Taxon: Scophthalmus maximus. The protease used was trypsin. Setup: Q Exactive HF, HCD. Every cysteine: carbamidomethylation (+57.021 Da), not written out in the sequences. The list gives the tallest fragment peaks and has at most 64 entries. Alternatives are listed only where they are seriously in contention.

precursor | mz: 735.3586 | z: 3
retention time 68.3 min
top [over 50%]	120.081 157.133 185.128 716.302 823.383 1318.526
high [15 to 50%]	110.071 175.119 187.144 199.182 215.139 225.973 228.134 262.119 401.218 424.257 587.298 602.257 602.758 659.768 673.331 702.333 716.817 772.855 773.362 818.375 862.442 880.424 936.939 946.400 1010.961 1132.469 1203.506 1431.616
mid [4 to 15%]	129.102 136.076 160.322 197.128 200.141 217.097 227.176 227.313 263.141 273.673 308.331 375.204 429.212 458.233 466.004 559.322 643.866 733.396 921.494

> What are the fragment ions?
175.119,y1 +R
587.298,y4 +HQF
702.333,y5 +D
946.400,y7 +ED
1132.469,y9 +GE
1203.506,y10 +A
602.257,y10^2
1318.526,y11 +D
659.768,y11^2
1431.616,y12 +L
716.302,y12^2
772.855,y13^2 +L
823.383,y14^2 +T
936.939,y16^2 +NL
185.128,b2 +AL
559.322,b5 +FNL
429.212,b4-17
157.133,a2
187.144,internal LT-28
197.128,internal LT-18
199.182,internal LL-28
200.141,internal NL-28
215.139,internal LT
227.176,internal LL
228.134,internal NL
262.119,internal FN
375.204,internal LFN
110.071,H immonium
120.081,F immonium
602.758,y10^2 13C
773.362,y13^2 13C

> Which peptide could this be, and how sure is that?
{"ALFNLTLLDAGEEDDHQFR": "very strong, 99%"}

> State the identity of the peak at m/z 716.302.
The ion y12^2 gives the peak at m/z 716.302; it corresponds to the last 12 residues (LDAGEEDDHQFR), charge 2+.